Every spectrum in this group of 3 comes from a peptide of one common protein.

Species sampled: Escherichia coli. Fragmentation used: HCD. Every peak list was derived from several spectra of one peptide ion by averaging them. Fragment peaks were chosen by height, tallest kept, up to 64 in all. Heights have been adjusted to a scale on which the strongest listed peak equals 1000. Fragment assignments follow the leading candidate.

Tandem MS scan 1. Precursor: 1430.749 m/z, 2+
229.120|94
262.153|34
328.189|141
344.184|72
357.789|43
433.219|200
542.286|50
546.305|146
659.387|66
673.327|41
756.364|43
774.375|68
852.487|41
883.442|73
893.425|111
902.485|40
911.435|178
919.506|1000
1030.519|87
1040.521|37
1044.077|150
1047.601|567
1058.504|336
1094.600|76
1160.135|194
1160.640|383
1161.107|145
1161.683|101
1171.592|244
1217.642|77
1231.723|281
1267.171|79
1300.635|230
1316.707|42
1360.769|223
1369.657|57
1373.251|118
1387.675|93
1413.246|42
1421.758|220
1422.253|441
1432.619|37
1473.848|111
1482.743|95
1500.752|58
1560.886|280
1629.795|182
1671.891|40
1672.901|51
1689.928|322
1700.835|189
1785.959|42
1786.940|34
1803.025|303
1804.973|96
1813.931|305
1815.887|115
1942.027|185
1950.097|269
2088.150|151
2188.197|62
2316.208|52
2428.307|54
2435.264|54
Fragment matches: y2 at 262.153, y4 at 433.219, y5 at 546.305, y6 at 659.387, y8 at 919.506, y9 at 1047.601, y11 at 1231.723, y12 at 1360.769, y13 at 1473.848, y14 at 1560.886, y15 at 1689.928, y16 at 1803.025, y17 at 1950.097, y18^2+ at 1044.077, y19 at 2188.197, y19^2+ at 1094.600, y21^2+ at 1217.642, y22^2+ at 1267.171, y23^2+ at 1316.707, y24^2+ at 1373.251, b2 at 229.120, b3 at 328.189, b5 at 542.286, b6 at 673.327, b7 at 774.375, b8 at 911.435, b9 at 1058.504, b10 at 1171.592, b11 at 1300.635, b12 at 1387.675, b13 at 1500.752, b14 at 1629.795, b15 at 1700.835, b16 at 1813.931, b17 at 1942.027, b21 at 2428.307, y8-NH3 at 902.485, y15-NH3 at 1672.901, b7-H2O at 756.364, b8-H2O at 893.425, b12-H2O at 1369.657, b13-H2O at 1482.743, a8 at 883.442, a9 at 1030.519, precursor-H2O^2+ at 1421.758, precursor-NH3^2+ at 1422.253
Best candidate: DLVVDMTHFIESLEAIKPYIIGNSR (confidence 99%)

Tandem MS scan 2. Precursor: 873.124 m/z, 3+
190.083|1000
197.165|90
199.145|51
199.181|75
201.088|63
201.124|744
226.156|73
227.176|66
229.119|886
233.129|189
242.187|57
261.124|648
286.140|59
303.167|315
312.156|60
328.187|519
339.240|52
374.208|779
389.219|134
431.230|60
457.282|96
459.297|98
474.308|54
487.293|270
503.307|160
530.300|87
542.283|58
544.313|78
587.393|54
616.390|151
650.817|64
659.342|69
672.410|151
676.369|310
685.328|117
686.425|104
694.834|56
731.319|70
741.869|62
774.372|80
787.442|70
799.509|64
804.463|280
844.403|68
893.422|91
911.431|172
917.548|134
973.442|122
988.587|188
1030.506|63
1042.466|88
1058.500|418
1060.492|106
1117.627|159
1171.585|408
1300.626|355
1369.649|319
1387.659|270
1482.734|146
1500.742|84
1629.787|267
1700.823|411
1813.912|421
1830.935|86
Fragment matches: y2 at 190.083, y3 at 303.167, y6 at 676.369, y7 at 804.463, y8 at 917.548, y9 at 988.587, y10 at 1117.627, b2 at 229.119, b3 at 328.187, b5 at 542.283, b7 at 774.372, b8 at 911.431, b9 at 1058.500, b10 at 1171.585, b11 at 1300.626, b11^2+ at 650.817, b12 at 1387.659, b13 at 1500.742, b14 at 1629.787, b15 at 1700.823, b16 at 1813.912, y3-NH3 at 286.140, y6-NH3 at 659.342, y7-NH3 at 787.442, b8-H2O at 893.422, b12-H2O at 1369.649, b12-H2O^2+ at 685.328, b13-H2O at 1482.734, b13-H2O^2+ at 741.869, a2 at 201.124, a9 at 1030.506, internal VV at 199.145, internal II-CO at 199.181, internal EA at 201.088, internal KP at 226.156, internal II at 227.176, internal PY-CO at 233.129, internal IK at 242.187, internal PY at 261.124, internal IKP at 339.240, internal PYI at 374.208, internal KPY at 389.219, internal PYII at 487.293, internal PYIIG at 544.313
Best candidate: DLVVDMTHFIESLEAIKPYIIGN (confidence 99%)

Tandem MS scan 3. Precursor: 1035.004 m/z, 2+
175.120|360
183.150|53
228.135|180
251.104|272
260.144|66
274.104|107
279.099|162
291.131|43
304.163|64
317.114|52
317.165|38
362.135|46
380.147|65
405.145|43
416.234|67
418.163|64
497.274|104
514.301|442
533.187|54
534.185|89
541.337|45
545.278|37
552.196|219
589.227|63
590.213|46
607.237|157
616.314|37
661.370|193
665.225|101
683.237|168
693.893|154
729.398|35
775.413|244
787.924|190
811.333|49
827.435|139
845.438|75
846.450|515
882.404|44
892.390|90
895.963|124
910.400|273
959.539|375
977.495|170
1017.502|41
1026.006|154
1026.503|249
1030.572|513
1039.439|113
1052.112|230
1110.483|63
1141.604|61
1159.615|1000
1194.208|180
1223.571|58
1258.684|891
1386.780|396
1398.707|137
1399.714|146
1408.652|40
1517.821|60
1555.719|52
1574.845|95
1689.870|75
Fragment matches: y1 at 175.120, y2 at 304.163, y4 at 514.301, y5 at 661.370, y6 at 775.413, y7 at 846.450, y8 at 959.539, y9 at 1030.572, y10 at 1159.615, y11 at 1258.684, y12 at 1386.780, y12^2+ at 693.893, y13 at 1517.821, y14 at 1574.845, y14^2+ at 787.924, y15 at 1689.870, y15^2+ at 845.438, y16^2+ at 895.963, y17^2+ at 977.495, b2 at 279.099, b3 at 380.147, b5 at 552.196, b6 at 683.237, b7 at 811.333, b8 at 910.400, b9 at 1039.439, b10 at 1110.483, b11 at 1223.571, b13 at 1408.652, b14 at 1555.719, y4-NH3 at 497.274, y10-H2O at 1141.604, b3-H2O at 362.135, b5-H2O at 534.185, b6-H2O at 665.225, b8-H2O at 892.390, a2 at 251.104, a8 at 882.404, precursor-H2O^2+ at 1026.006, precursor-NH3^2+ at 1026.503, internal MK at 260.144, internal TDG at 274.104, internal GMK at 317.165, internal TDGM at 405.145, internal GMKV at 416.234
Best candidate: DYTDGMKVEALANFPIER (confidence 99%)

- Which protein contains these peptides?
  Fumarate reductase iron-sulfur subunit (frdB, P0AC47).

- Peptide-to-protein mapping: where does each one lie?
  DYTDGMKVEALANFPIER (84-101), DLVVDMTHFIESLEAIKPYIIGN (102-124), DLVVDMTHFIESLEAIKPYIIGNSR (102-126).

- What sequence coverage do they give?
  The coverage comes to 43 of 244 residues, or 18%.